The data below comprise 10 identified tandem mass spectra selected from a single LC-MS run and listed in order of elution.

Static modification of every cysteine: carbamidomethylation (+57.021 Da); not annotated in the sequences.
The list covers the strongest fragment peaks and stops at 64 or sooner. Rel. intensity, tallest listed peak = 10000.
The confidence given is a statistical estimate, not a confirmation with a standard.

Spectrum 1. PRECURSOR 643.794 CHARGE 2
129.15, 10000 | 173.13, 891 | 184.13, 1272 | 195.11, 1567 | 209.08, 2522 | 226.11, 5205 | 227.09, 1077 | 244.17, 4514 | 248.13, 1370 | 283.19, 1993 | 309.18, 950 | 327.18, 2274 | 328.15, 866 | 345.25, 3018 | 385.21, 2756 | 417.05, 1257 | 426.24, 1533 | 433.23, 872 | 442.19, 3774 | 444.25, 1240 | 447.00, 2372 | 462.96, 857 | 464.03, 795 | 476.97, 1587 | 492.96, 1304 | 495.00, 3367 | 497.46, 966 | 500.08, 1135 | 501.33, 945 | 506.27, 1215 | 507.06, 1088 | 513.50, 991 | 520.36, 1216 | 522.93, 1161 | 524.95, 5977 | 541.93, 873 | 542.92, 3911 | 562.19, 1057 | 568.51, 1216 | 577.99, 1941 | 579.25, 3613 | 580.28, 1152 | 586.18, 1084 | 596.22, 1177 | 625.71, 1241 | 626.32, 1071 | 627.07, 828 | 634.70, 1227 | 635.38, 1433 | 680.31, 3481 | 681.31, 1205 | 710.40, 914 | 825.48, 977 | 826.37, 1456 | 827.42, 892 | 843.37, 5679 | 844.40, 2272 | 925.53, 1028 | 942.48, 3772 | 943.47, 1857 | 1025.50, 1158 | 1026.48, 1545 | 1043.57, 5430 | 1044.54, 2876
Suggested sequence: DKTVYTHGHND
Assignment confidence: 99%
Competing matches: nothing close
Mods: none | Explained intensity: 48%
Labelled peaks: 248.13 (y2), 385.21 (y3), 442.19 (y4), 579.25 (y5), 680.31 (y6), 843.37 (y7), 942.48 (y8), 1043.57 (y9), 244.17 (b2), 345.25 (b3), 444.25 (b4), 826.37 (y7-NH3), 1025.50 (y9-H2O), 1026.48 (y9-NH3), 226.11 (b2-H2O), 327.18 (b3-H2O), 426.24 (b4-H2O), 634.70 (precursor-H2O^2), 580.28 (y5 iso1), 681.31 (y6 iso1), 844.40 (y7 iso1), 943.47 (y8 iso1), 1044.54 (y9 iso1)

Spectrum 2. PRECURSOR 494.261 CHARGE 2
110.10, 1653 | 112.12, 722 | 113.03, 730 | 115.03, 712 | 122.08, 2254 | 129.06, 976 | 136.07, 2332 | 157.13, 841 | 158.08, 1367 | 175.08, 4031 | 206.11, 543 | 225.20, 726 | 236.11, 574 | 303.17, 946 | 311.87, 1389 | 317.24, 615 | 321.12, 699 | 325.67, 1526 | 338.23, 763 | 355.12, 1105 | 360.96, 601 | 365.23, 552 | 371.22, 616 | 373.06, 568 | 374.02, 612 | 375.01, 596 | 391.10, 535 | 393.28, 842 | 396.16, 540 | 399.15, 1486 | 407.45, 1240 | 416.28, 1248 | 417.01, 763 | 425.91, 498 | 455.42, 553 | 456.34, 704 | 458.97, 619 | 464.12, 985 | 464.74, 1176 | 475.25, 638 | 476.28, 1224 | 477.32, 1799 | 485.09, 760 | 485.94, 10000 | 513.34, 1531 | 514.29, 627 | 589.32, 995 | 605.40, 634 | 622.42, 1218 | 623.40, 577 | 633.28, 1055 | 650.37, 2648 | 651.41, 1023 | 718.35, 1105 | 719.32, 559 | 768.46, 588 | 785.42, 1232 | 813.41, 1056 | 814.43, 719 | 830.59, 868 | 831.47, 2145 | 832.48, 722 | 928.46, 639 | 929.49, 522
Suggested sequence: RLENHYR
Assignment confidence: 99%
Competing matches: nothing close
Mods: none | Explained intensity: 46%
Labelled peaks: 175.08 (y1), 338.23 (y2), 475.25 (y3), 589.32 (y4), 718.35 (y5), 831.47 (y6), 416.28 (y6^2), 399.15 (b3), 513.34 (b4), 650.37 (b5), 325.67 (b5^2), 813.41 (b6), 157.13 (y1-H2O), 158.08 (y1-NH3), 321.12 (y2-NH3), 633.28 (b5-NH3), 129.06 (a1), 371.22 (a3), 785.42 (a6), 407.45 (b6^2 or y6-H2O^2), 110.10 (immonium H), 136.07 (immonium Y), 514.29 (b4 iso1), 651.41 (b5 iso1), 719.32 (y5 iso1), 832.48 (y6 iso1)

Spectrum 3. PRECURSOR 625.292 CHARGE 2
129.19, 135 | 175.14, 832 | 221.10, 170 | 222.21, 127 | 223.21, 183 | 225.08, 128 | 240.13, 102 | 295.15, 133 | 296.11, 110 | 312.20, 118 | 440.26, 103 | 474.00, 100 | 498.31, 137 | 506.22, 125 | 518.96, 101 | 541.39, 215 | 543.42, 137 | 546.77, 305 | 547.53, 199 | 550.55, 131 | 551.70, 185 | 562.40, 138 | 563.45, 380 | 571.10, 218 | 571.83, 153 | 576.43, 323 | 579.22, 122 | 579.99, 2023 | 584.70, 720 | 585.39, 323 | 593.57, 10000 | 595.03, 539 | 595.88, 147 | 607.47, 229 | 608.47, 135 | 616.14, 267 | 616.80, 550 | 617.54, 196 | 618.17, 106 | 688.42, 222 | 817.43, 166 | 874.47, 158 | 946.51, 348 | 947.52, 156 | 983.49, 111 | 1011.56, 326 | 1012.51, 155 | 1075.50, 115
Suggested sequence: M[Oxidation]REEFTQHR
Assignment confidence: 90%
Competing matches: nothing close
Mods: oxidation on M1 | Explained intensity: 8%
Labelled peaks: 175.14 (y1), 541.39 (y4), 688.42 (y5), 946.51 (y7), 947.52 (y7 iso1)

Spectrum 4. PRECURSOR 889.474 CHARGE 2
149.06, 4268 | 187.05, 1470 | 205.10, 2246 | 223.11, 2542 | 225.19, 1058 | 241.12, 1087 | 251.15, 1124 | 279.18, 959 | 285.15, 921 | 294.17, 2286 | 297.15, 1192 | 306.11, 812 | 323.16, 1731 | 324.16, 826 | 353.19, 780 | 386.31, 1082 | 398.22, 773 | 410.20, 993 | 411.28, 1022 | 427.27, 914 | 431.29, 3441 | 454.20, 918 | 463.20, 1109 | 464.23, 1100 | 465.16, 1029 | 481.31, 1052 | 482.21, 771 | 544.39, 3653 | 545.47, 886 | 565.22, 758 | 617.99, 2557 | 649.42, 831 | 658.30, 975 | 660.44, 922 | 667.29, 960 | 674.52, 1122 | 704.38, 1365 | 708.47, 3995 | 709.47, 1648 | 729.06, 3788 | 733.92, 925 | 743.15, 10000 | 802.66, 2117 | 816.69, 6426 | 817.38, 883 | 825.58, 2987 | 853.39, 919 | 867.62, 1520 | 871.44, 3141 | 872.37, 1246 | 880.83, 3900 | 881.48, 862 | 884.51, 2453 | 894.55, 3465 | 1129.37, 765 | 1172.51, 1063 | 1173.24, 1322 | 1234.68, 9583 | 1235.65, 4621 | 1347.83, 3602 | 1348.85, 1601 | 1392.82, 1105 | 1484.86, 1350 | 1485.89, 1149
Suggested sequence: TRKPQGPEPGADIHFK
Assignment confidence: 90%
Competing matches: nothing close
Mods: none | Explained intensity: 51%
Labelled peaks: 294.17 (y2), 431.29 (y3), 544.39 (y4), 884.51 (y8), 1392.82 (y13), 386.31 (b3), 894.55 (b8), 1234.68 (b12), 617.99 (b12^2), 1347.83 (b13), 674.52 (b13^2), 1484.86 (b14), 743.15 (b14^2), 816.69 (b15^2), 241.12 (b2-NH3), 880.83 (precursor-H2O^2), 545.47 (y4 iso1), 1235.65 (b12 iso1), 1348.85 (b13 iso1), 1485.89 (b14 iso1)

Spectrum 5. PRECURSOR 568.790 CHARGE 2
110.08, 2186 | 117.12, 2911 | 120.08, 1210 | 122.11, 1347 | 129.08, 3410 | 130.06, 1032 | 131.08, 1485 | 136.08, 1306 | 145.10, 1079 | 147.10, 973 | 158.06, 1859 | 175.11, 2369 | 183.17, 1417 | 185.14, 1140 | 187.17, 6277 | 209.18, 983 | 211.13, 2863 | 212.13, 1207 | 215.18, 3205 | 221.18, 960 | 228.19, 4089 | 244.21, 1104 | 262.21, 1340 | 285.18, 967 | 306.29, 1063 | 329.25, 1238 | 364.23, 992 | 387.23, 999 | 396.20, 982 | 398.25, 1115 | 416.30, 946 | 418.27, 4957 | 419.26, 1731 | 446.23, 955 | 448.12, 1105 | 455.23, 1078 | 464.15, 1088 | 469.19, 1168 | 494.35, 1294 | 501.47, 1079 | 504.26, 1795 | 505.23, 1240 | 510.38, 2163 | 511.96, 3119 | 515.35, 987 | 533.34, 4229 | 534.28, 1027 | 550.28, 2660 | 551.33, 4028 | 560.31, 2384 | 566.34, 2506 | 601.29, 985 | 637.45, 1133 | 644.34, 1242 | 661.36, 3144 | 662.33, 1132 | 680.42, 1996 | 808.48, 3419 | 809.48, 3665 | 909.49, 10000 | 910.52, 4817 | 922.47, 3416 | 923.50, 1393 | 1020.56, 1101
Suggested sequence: VQTFQDGVSR
Assignment confidence: 99%
Competing matches: nothing close
Mods: none | Explained intensity: 39%
Labelled peaks: 175.11 (y1), 262.21 (y2), 418.27 (y4), 533.34 (y5), 661.36 (y6), 808.48 (y7), 909.49 (y8), 455.23 (y8^2), 228.19 (b2), 329.25 (b3), 244.21 (y2-H2O), 644.34 (y6-NH3), 1020.56 (y9-NH3), 211.13 (b2-NH3), 120.08 (immonium F), 419.26 (y4 iso1), 534.28 (y5 iso1), 662.33 (y6 iso1), 910.52 (y8 iso1)

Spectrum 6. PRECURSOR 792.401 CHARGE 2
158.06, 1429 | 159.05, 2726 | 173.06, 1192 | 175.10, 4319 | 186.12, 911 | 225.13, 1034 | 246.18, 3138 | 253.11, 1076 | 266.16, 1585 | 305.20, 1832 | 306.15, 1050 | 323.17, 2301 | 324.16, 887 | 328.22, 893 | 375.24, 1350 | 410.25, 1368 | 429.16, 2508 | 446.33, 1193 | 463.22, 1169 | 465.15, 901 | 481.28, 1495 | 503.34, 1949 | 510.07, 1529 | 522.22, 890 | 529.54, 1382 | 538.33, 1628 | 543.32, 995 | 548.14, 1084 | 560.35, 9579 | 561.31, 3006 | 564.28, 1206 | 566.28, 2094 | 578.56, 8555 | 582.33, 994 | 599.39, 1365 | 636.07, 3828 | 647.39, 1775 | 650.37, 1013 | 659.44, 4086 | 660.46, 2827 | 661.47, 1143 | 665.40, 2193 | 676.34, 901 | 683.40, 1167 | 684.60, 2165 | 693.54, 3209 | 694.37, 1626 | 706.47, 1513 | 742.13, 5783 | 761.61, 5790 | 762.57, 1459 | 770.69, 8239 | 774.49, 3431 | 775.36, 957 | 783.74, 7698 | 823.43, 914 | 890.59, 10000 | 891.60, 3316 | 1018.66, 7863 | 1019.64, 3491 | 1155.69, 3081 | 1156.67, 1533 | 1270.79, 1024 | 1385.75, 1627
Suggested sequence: TPDDHKETMAALVR
Assignment confidence: 99%
Competing matches: nothing close
Mods: none | Explained intensity: 56%
Labelled peaks: 175.10 (y1), 529.54 (y5), 660.46 (y6), 761.61 (y7), 890.59 (y8), 1018.66 (y9), 510.07 (y9^2), 1155.69 (y10), 578.56 (y10^2), 1270.79 (y11), 636.07 (y11^2), 1385.75 (y12), 693.54 (y12^2), 742.13 (y13^2), 429.16 (b4), 566.28 (b5), 694.37 (b6), 823.43 (b7), 599.39 (b11^2), 158.06 (y1-NH3), 676.34 (b6-H2O), 538.33 (a5), 783.74 (precursor-H2O^2), 661.47 (y6 iso1), 762.57 (y7 iso1), 891.60 (y8 iso1), 1019.64 (y9 iso1), 1156.67 (y10 iso1)

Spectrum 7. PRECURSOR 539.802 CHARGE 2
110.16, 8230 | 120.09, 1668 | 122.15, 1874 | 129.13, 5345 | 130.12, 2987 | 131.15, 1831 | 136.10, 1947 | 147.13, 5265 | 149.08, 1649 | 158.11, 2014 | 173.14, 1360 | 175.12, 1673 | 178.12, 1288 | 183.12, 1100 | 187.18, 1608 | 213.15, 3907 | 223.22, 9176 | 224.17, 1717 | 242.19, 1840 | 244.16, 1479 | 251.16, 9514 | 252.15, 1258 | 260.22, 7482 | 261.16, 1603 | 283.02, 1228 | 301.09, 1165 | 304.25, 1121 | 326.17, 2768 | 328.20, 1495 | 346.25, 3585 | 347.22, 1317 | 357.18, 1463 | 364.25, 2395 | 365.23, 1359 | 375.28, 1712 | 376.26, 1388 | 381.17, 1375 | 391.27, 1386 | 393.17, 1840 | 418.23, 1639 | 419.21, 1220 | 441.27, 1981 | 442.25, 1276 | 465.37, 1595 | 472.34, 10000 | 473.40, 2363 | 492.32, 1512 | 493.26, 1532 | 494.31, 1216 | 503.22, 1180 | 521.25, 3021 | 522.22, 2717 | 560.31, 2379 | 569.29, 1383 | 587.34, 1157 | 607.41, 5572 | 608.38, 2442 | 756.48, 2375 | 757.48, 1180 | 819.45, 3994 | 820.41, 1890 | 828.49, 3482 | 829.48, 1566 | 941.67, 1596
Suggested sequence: HLLQDPDIK
Assignment confidence: 99%
Competing matches: nothing close
Mods: none | Explained intensity: 51%
Labelled peaks: 147.13 (y1), 260.22 (y2), 375.28 (y3), 472.34 (y4), 587.34 (y5), 828.49 (y7), 941.67 (y8), 251.16 (b2), 364.25 (b3), 492.32 (b4), 607.41 (b5), 819.45 (b7), 129.13 (y1-H2O), 242.19 (y2-H2O), 569.29 (y5-H2O), 346.25 (b3-H2O), 223.22 (a2), 473.40 (y4 iso1), 608.38 (b5 iso1), 820.41 (b7 iso1), 829.48 (y7 iso1)

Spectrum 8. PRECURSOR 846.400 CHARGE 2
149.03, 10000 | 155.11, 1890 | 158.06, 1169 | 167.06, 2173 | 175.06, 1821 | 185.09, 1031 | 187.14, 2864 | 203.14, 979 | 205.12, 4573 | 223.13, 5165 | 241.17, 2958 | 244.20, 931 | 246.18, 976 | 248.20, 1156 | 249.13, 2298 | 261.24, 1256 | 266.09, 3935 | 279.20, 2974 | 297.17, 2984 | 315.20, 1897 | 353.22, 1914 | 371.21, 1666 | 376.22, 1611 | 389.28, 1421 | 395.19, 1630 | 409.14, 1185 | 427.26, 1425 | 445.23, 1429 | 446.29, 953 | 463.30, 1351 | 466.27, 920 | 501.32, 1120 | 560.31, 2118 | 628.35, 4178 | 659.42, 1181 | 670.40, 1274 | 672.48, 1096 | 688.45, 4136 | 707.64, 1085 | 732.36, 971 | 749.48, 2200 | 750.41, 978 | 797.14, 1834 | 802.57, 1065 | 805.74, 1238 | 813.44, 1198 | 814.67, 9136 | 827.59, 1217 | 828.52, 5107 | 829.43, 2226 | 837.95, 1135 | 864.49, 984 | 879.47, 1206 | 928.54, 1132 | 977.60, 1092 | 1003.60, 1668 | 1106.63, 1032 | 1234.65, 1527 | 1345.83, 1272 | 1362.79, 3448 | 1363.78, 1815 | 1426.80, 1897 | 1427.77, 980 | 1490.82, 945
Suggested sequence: HQQQELDSM[Oxidation]LAYGR
Assignment confidence: 90%
Competing matches: nothing close
Mods: oxidation on M9 | Explained intensity: 16%
Labelled peaks: 175.06 (y1), 395.19 (y3), 466.27 (y4), 813.44 (y7), 928.54 (y8), 1426.80 (y12), 266.09 (b2), 879.47 (b7), 158.06 (y1-NH3), 248.20 (b2-H2O), 249.13 (b2-NH3), 376.22 (b3-H2O), 1427.77 (y12 iso1)

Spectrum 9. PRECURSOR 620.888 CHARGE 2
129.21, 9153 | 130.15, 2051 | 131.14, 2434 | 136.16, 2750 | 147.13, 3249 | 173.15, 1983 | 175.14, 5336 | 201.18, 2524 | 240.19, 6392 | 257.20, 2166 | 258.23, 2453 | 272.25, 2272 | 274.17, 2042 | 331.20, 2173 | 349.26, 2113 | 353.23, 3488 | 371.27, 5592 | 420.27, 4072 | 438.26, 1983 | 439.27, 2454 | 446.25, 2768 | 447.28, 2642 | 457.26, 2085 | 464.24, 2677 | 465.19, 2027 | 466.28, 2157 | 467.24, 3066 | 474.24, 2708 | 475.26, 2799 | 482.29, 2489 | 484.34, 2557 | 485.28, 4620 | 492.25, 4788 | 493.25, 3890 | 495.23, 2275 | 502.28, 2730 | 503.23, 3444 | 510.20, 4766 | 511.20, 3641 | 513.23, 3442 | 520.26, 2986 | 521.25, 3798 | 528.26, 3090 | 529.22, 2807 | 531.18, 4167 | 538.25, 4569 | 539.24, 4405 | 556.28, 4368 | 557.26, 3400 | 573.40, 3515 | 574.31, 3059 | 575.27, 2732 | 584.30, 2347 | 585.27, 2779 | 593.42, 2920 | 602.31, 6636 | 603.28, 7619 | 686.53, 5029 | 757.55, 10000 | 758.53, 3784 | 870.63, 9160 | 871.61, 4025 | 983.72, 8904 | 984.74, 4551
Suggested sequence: EKLLALAEVVR
Assignment confidence: 99%
Competing matches: nothing close
Mods: none | Explained intensity: 33%
Labelled peaks: 175.14 (y1), 274.17 (y2), 502.28 (y4), 573.40 (y5), 686.53 (y6), 757.55 (y7), 870.63 (y8), 983.72 (y9), 258.23 (b2), 371.27 (b3), 257.20 (y2-NH3), 240.19 (b2-H2O), 484.34 (b4 or y4-H2O), 758.53 (y7 iso1), 871.61 (y8 iso1), 984.74 (y9 iso1)

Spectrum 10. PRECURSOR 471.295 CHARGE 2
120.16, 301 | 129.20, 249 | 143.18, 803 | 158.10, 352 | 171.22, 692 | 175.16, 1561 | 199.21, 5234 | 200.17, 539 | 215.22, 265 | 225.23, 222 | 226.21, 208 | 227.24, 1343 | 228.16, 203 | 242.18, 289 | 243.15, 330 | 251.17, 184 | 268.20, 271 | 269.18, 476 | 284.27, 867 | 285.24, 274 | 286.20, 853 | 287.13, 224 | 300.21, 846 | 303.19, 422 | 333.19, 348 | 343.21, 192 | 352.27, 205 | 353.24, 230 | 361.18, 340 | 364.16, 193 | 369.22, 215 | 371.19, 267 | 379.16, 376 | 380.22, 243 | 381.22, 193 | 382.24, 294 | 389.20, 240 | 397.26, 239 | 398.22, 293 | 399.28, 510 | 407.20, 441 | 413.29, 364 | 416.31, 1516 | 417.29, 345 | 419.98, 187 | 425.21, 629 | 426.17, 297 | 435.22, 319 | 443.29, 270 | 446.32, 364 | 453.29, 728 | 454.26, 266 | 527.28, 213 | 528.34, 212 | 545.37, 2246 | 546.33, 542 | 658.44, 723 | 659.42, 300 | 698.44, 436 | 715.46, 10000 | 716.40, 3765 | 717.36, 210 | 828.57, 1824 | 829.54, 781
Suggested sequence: LLGIELQR
Assignment confidence: 99%
Competing matches: nothing close
Mods: none | Explained intensity: 70%
Labelled peaks: 175.16 (y1), 303.19 (y2), 416.31 (y3), 545.37 (y4), 658.44 (y5), 715.46 (y6), 828.57 (y7), 227.24 (b2), 284.27 (b3), 397.26 (b4), 158.10 (y1-NH3), 286.20 (y2-NH3), 399.28 (y3-NH3), 527.28 (y4-H2O), 698.44 (y6-NH3), 199.21 (a2), 417.29 (y3 iso1), 546.33 (y4 iso1), 659.42 (y5 iso1), 716.40 (y6 iso1), 829.54 (y7 iso1)

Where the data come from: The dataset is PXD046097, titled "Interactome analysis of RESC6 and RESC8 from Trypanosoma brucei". The analysed material came from Trypanosoma brucei. Sample details: strain: procyclic form 29-13; material: mitochondrial extract; extract: streptavidin pulldown of biotinylated proteins; genotype: RESC8-TurboID, RESC14 RNAi. Protein cleavage by trypsin. For these measurements the instrument was Orbitrap Fusion Lumos and fragmentation was done by HCD. MS2 resolution: low (0.5 m/z tolerance).